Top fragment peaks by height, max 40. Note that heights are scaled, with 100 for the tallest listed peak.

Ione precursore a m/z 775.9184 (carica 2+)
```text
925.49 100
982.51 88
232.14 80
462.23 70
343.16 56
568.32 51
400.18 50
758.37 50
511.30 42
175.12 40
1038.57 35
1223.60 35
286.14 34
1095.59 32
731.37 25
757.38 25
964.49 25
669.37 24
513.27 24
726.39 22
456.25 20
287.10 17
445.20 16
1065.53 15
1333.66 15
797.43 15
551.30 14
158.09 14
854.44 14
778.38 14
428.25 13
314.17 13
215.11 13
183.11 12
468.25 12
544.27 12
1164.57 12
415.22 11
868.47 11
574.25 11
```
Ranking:
#1 [Carbamidomethyl]-IDNLIGAQGTPPAAR, 0.35
#2 ID[Carbamidomethyl]NLIGAQGTPPAAR, 0.30
#3 none of these, 0.35
Too few site-determining ions to place the modification firmly.
Annotation (top candidate):
- y1, 175.12
- y5, 511.30
- y7, 669.37
- y8, 797.43
- y10, 925.49
- y11, 1038.57
- b2, 286.14
- b3, 400.18
- b4, 513.27
- y1-NH3, 158.09
- internal-DNL, 343.16
- internal-DNLI, 456.25

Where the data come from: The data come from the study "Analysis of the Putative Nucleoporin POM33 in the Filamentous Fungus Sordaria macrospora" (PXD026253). The sample was prepared from Sordaria macrospora. Conditions of this sample: material: mycelium; medium: biomalt maize medium (BMM), liquid; time: 3 days growth; extract: anti-TagRFP-T pulldown, in-gel tryptic digest. The protease here was trypsin. The mass spectrometer was Q Exactive HF. Note that fragments of known charge are reported as if singly charged.